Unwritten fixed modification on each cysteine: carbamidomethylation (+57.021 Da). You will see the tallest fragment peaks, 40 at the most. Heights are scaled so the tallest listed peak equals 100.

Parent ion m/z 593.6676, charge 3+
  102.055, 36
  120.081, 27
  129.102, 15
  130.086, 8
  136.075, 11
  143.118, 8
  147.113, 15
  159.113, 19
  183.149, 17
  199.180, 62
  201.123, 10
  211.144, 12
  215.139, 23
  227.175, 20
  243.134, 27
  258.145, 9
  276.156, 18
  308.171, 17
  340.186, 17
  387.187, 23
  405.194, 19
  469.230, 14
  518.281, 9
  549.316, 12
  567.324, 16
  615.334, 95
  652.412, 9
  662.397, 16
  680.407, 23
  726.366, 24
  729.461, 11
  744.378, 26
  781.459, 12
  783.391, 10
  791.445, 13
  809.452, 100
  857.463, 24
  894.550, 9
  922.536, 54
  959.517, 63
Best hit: EIRPALELLEPIEQ[+0.9840]K, probability 0.99
Theoretical neutral mass: 1777.9826 Da | Error: -0.9 ppm | Intensity explained: 82% | Source protein: Rab GDP dissociation inhibitor beta (GDI2, P50395) | Taxon: Homo sapiens | Observed mass: 1777.981 Da
Matched peaks: b7 = 809.452, y5 = 615.334, internal LL-CO = 199.180, b8 = 922.536, a1 = 102.055, b2 = 243.134, y6 = 744.378, y6-H2O = 726.366, y7 = 857.463, b6 = 680.407, a2 = 215.139, y3-H2O = 387.187, internal LL = 227.175, y3 = 405.194, y2 = 276.156, internal PI-CO = 183.149, y5^2 = 308.171, internal LEP = 340.186, b6-H2O = 662.397, b5 = 567.324, y1-H2O = 129.102, y1 = 147.113, internal EPIE = 469.230, b7-H2O = 791.445, b5-H2O = 549.316, a7 = 781.459, internal PI = 211.144, y2-H2O = 258.145, y4 = 518.281, a6 = 652.412, y1-NH3 = 130.086

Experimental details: The sample was taken from Homo sapiens. Experimental condition: material: formalin-fixed paraffin-embedded tumor tissue; clinical group: diffuse large B-cell lymphoma; mixed: patient tumor and super-SILAC cell line standard; extract: tryptic peptides, strong anion exchange fractionation. Digestion was done with trypsin. The fragments were produced by HCD.